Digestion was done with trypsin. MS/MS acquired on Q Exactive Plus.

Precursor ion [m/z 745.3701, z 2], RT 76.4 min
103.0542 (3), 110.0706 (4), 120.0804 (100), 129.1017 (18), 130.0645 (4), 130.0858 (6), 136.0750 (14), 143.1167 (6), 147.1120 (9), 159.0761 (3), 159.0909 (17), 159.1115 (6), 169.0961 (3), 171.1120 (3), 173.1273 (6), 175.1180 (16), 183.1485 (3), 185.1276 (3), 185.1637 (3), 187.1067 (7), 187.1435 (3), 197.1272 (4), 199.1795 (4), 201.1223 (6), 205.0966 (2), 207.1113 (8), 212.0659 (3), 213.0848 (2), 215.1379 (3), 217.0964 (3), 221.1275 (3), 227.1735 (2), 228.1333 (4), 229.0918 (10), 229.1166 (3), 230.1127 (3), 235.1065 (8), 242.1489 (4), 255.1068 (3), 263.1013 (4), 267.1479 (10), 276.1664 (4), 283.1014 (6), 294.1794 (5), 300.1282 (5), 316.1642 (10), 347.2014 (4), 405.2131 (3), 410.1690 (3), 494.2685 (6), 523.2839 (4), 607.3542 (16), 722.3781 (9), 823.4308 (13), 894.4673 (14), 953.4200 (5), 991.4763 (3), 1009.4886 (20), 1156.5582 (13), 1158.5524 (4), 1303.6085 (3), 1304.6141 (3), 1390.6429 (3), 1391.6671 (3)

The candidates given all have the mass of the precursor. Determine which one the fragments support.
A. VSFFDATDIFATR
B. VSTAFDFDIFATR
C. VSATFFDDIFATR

Final answer: A, VSFFDATDIFATR. b and y ions matched: 12 for A, 9 for B and 9 for C.

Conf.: 99%
Peak assignments:
immonium F	120.0804
y9	1009.4886
y5	607.3542
y1	175.1180
y8	894.4673
y7	823.4308
y10	1156.5582
b3-H2O	316.1642
y6	722.3781
int. SF-CO	207.1113
int. SF	235.1065
b2	187.1067
int. DI-CO	201.1223
a2	159.1115
y4	494.2685
int. FD	263.1013
y3	347.2014
y2	276.1664
b2-H2O	169.0961
y12	1390.6429
int. DI	229.1166
y9-H2O	991.4763
int. FFD	410.1690
int. SF-H2O	217.0964